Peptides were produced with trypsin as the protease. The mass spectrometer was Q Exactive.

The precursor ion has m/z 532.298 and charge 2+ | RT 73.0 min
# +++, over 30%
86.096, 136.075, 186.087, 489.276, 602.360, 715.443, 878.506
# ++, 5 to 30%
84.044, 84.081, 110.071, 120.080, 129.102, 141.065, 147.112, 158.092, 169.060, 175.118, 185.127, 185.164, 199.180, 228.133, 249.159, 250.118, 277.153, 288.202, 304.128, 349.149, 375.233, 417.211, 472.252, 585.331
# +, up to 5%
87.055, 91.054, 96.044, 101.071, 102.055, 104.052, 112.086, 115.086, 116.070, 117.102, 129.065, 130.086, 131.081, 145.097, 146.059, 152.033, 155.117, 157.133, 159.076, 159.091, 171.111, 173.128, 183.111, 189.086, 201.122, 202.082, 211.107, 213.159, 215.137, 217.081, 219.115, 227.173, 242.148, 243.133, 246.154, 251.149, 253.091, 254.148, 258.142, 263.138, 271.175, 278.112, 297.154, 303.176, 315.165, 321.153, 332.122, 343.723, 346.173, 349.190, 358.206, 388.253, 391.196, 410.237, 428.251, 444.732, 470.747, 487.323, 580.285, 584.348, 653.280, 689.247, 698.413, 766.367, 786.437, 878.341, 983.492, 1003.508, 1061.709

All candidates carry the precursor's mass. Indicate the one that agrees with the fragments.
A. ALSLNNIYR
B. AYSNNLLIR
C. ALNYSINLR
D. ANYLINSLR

D, i.e. ANYLINSLR.

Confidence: confident
Matched peaks:
- 602.360: y5
- 86.096: imm. L/I
- 186.087: b2
- 715.443: y6
- 136.075: imm. Y
- 878.506: y7
- 489.276: y4
- 175.118: y1
- 349.149: b3
- 169.060: b2-NH3
- 249.159: internal-YL-CO
- 158.092: a2
- 228.133: internal-IN
- 375.233: y3
- 472.252: y4-NH3
- 585.331: y5-NH3
- 277.153: internal-YL
- 250.118: internal-NY-CO
- 288.202: y2
- 199.180: internal-LI-CO
- 201.122: internal-SL
- 315.165: internal-INS
- 332.122: b3-NH3
- 271.175: y2-NH3
- 358.206: y3-NH3
- 227.173: internal-LI
- 297.154: internal-INS-H2O
- 87.055: imm. N
- 698.413: y6-NH3
- 278.112: internal-NY
- 173.128: internal-SL-CO
- 112.086: imm. R-NH3
- 428.251: internal-LINS
- 321.153: a3
- 584.348: y5-H2O
- 391.196: internal-NYL
- 202.082: internal-NS
- 183.111: internal-SL-H2O